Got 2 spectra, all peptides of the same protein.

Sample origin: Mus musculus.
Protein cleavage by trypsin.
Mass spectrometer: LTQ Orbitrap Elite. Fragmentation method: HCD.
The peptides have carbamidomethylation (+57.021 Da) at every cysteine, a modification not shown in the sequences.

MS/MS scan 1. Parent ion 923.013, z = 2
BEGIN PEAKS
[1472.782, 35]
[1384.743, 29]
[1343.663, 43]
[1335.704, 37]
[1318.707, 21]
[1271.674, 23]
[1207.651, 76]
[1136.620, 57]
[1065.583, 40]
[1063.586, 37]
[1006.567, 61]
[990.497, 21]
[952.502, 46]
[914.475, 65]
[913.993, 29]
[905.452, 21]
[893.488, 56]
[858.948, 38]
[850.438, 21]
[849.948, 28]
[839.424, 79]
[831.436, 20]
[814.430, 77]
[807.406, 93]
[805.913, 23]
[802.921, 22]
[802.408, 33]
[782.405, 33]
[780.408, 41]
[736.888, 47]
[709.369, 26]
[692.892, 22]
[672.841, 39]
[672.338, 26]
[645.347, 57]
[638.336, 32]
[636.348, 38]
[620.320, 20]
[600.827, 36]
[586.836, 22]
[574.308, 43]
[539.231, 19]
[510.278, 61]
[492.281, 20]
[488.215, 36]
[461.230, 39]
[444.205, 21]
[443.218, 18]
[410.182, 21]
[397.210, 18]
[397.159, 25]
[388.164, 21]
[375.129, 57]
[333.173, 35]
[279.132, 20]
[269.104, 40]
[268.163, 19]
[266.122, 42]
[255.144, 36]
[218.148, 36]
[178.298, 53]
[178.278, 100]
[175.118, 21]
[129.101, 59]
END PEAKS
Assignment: KLMHQAALLGHALQDAK
Probability correct: 99%
Fragment matches: 129.101 = y1-H2O, 218.148 = y2, 266.122 = internal HQ, 269.104 = internal MH, 333.173 = y3, 397.159 = internal MHQ, 443.218 = y4-H2O, 444.205 = y4-NH3, 461.230 = y4, 510.278 = b4, 574.308 = y5, 600.827 = b11++, 620.320 = b5-H2O, 636.348 = b12++, 638.336 = b5, 645.347 = y6, 692.892 = b13++, 709.369 = b6, 736.888 = y14++, 780.408 = b7, 782.405 = y7, 802.408 = y15++, 805.913 = b15-NH3++, 814.430 = b15++, 839.424 = y8, 849.948 = b16++, 850.438 = y16-NH3++, 858.948 = y16++, 893.488 = b8, 913.993 = p-H2O++, 914.475 = p-NH3++, 952.502 = y9, 1006.567 = b9, 1063.586 = b10, 1065.583 = y10, 1136.620 = y11, 1207.651 = y12, 1271.674 = b12, 1318.707 = y13-NH3, 1335.704 = y13, 1472.782 = y14

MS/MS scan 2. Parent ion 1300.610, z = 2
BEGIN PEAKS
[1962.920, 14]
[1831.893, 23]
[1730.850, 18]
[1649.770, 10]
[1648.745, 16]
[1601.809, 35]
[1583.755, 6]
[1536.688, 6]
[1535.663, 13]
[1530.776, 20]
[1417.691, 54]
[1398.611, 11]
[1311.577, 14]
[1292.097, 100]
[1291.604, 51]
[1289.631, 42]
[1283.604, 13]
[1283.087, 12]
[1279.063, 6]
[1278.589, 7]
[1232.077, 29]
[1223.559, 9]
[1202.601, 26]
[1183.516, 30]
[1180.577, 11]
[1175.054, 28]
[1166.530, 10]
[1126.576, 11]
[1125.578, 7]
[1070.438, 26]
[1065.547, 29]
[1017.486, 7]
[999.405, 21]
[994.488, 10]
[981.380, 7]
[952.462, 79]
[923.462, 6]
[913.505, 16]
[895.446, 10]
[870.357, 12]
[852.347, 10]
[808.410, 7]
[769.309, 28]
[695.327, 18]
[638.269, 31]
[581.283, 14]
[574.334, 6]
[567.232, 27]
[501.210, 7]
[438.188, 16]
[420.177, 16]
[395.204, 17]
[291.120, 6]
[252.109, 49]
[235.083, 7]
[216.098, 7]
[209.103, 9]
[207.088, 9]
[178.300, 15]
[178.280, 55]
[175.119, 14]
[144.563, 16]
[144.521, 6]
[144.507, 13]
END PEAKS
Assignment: HNWEAMTEAIQSHIGSLNWGYR
Probability correct: 99%
Fragment matches: 175.119 = y1, 216.098 = internal QS, 235.083 = b2-NH3, 252.109 = b2, 395.204 = y3, 420.177 = b3-H2O, 438.188 = b3, 501.210 = internal NWEA, 567.232 = b4, 581.283 = y4, 638.269 = b5, 695.327 = y5, 769.309 = b6, 808.410 = y6, 852.347 = b7-H2O, 870.357 = b7, 895.446 = y7, 952.462 = y8, 981.380 = b8-H2O, 999.405 = b8, 1017.486 = y18++, 1065.547 = y9, 1070.438 = b9, 1166.530 = y20-NH3++, 1175.054 = y20++, 1183.516 = b10, 1202.601 = y10, 1223.559 = y21-NH3++, 1232.077 = y21++, 1289.631 = y11, 1291.604 = p-H2O++, 1292.097 = p-NH3++, 1311.577 = b11, 1398.611 = b12, 1417.691 = y12, 1530.776 = y13, 1535.663 = b13, 1601.809 = y14, 1648.745 = b14, 1730.850 = y15, 1831.893 = y16, 1962.920 = y17

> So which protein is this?
Thioredoxin reductase 3 (Txnrd3, Q99MD6).

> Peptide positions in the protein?
KLMHQAALLGHALQDAK (221-237), HNWEAMTEAIQSHIGSLNWGYR (249-270).

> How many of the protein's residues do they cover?
They cover 39 of 652 residues (6%).